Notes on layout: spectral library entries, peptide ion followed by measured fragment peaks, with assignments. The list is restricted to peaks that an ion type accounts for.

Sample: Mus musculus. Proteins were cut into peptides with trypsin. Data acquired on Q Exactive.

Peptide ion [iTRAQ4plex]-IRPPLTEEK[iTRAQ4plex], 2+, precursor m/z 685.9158
112.087 134 imm. R-NH3
145.108 651 tag ion
183.149 460 internal PL-CO
211.144 282 internal PL
230.197 102 a1
258.193 172 b1
291.215 999 y1
308.196 64 internal PPL
386.300 171 a2
397.268 263 b2-NH3
402.247 246 y2-H2O
409.243 71 internal PPLT
414.295 644 b2
420.258 423 y2
479.273 125 y7++
531.290 104 y3-H2O
538.287 74 internal PPLTE
549.301 151 y3
557.323 75 y8++
650.348 311 y4
667.327 109 internal PPLTEE
676.909 100 precursor-H2O++
677.403 297 precursor-NH3++
704.463 72 b5-NH3
763.434 112 y5
860.485 390 y6
923.579 173 a7
939.526 109 y7-H2O
951.571 174 b7
957.538 931 y7
1052.623 228 a8
1080.617 155 b8
1096.615 114 y8-NH3
Reliability: 0.99

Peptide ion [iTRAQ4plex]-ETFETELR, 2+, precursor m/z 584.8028
102.055 90 imm. E
112.087 50 imm. R-NH3
120.081 150 imm. F
145.108 308 tag ion
158.092 228 y1-NH3
175.119 875 y1
213.087 76 internal ET-H2O
221.129 67 internal TF-CO
231.098 109 internal ET
246.157 354 a1
249.123 72 internal TF
271.176 216 y2-NH3
274.152 382 b1
277.118 86 internal FE
288.203 999 y2
375.200 181 b2
378.166 90 internal TFE
417.246 57 y3
494.274 129 a3
501.267 47 y4-NH3
518.294 343 y4
522.269 170 b3
575.797 122 precursor-H2O++
623.317 61 a4
647.336 184 y5
651.312 327 b4
734.349 260 b5-H2O
752.359 130 b5
794.405 302 y6
863.393 113 b6-H2O
877.442 67 y7-H2O
881.402 142 b6
895.453 867 y7
Reliability: 0.99

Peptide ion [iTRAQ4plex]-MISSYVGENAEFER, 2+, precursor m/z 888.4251
120.081 75 imm. F
136.076 175 imm. Y
145.109 756 tag ion
158.092 137 y1-NH3
175.119 715 y1
248.154 473 a1
249.123 81 internal EF-CO
276.149 999 b1
277.118 81 internal EF
287.135 99 y2-NH3
304.161 76 y2
315.130 99 internal ENA
320.123 93 internal SSY-H2O
338.134 77 internal SSY
361.239 84 a2
372.151 108 internal GENA
389.234 292 b2
451.229 370 y3
458.255 280 b3-H2O
476.266 230 b3
545.287 427 b4-H2O
563.298 231 b4
580.274 81 y4
651.310 117 y5
698.367 147 a5
708.352 296 b5-H2O
726.359 98 b5
748.326 146 y6-NH3
765.353 303 y6
825.425 104 b6
894.397 133 y7
934.392 76 y8-NH3
951.416 646 y8
1050.485 452 y9
1213.548 281 y10
1300.580 315 y11
1387.610 490 y12
1500.698 284 y13
Reliability: 0.99

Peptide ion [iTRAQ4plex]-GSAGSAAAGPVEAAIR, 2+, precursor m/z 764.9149
145.108 683 tag ion
158.092 112 y1-NH3
174.136 121 a1
175.119 999 y1
202.130 272 b1
261.169 108 a2
289.163 260 b2
332.204 259 a3
360.200 346 b3
417.222 276 b4
430.276 405 y4
476.259 129 a5
486.243 244 b5-H2O
504.254 259 b5
547.299 119 a6
557.279 220 b6-H2O
575.290 398 b6
646.328 393 b7
717.365 195 b8
755.441 169 y7
755.910 122 precursor-H2O++
774.384 171 b9
812.462 354 y8
883.504 419 y9
954.538 359 y10
1025.575 314 y11
1112.610 177 y12
1169.630 515 y13
1240.664 222 y14
1327.690 139 y15
Reliability: 0.99